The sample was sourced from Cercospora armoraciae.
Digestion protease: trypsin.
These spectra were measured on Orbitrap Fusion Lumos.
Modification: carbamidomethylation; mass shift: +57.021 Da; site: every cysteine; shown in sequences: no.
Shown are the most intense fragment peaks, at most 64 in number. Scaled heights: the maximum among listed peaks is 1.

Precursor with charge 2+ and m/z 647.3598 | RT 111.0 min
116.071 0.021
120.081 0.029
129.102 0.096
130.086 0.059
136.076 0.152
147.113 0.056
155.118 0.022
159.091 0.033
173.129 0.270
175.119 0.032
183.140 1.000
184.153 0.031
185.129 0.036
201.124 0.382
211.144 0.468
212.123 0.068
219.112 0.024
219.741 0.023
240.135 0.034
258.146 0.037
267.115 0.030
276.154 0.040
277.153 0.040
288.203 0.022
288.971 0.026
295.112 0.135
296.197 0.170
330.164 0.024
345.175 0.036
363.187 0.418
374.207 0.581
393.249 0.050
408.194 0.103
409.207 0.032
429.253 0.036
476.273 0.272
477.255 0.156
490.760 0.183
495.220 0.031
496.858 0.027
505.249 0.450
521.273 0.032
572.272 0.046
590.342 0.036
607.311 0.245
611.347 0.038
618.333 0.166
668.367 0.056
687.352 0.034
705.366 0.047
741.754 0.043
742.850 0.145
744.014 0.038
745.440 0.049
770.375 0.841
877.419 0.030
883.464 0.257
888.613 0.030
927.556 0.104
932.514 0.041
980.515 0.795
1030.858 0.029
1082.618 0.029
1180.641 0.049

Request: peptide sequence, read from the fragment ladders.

Precursor m/z = 647.3598, charge = 2+, neutral mass = 1292.705 Da.

y series, read from the C-terminus, starting from water plus a proton (19.018):
y1 147.113: +128.095 = K
y2 276.154: +129.041 = E
y3 363.187: +87.033 = S
y4 476.273: +113.086 = L/I
y5 607.311: +131.038 = M
y6 770.375: +163.064 = Y
y7 883.464: +113.089 = L/I
y8 980.515: +97.051 = P
y10 1180.641: +200.126 = a gap that may be L/I + S, or T + V (this step gives no order)
The whole peptide (MH+) lies 113.07 above the last y ion, matching L/I

Partial sequence: L<200.126>PLYMLSEK. Any L could be I.

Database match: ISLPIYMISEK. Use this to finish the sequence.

200.126 = SL (calculated 200.116)
The peptide's calculated mass is 1292.705 Da.

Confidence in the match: 99%
Ion assignments: 147.113 y1, 276.154 y2, 363.187 y3, 476.273 y4, 607.311 y5, 770.375 y6, 883.464 y7, 980.515 y8, 490.760 y8 2+, 1180.641 y10, 201.124 b2, 129.102 y1-H2O, 130.086 y1-NH3, 258.146 y2-H2O, 345.175 y3-H2O, 296.197 b3-H2O, 393.249 b4-H2O, 173.129 a2, 211.144 int. LP, 267.115 int. YM-CO, 277.153 int. IY, 295.112 int. YM, 330.164 int. ISE, 374.207 int. PIY, 408.194 int. IYM, 505.249 int. PIYM, 618.333 int. PIYMI, 705.366 int. PIYMIS, 136.076 imm. Y